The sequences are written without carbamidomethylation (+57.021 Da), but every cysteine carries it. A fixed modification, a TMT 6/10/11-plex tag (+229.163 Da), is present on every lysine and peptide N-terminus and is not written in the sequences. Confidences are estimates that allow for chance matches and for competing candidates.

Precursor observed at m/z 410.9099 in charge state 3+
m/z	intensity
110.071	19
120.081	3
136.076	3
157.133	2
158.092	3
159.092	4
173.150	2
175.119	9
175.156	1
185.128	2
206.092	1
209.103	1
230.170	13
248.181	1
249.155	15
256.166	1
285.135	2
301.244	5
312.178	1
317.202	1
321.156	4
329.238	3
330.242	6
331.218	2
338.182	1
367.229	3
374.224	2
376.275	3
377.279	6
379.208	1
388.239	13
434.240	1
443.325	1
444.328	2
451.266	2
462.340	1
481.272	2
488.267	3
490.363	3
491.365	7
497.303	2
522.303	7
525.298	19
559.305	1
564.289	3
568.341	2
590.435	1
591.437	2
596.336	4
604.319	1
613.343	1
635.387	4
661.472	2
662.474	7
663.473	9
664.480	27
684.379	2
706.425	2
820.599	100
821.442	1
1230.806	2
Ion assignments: 175.12: y1 +R | 338.18: y2 +Y | 451.27: y3 +L | 522.30: y4 +A | 635.39: y5 +L | 706.43: y6 +A | 331.22: b1 +T | 388.24: b2 +G | 525.30: b3 +H | 596.34: b4 +A | 158.09: y1-NH3 | 321.16: y2-NH3 | 434.24: y3-NH3 | 497.30: a3 | 568.34: a4 | 256.17: internal-ALA | 379.21: internal-GHAL | 110.07: imm. H | 136.08: imm. Y | 230.17: cleaved tag
Best candidate: TGHALALYR (prob. 0.99)
Modified residues: only the fixed ones | Calculated mass: 1229.7083 Da | Error: -0.4 ppm | Observed mass: 1229.708 Da | Cleavage: one end was not made by the enzyme | Order not fixed by the main ion series: none

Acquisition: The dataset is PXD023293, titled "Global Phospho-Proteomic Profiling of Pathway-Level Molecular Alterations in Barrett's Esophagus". organism=Homo sapiens. Sample conditions: material: esophageal biopsy; multiplexed: Barrett's esophagus, paired adjacent normal and non-Barrett's control biopsies. Protease for the digest: trypsin. The instrument used was Q Exactive HF-X. Peaks come from MaxQuant's processed lists, in which most multiply charged fragments are given as 1+.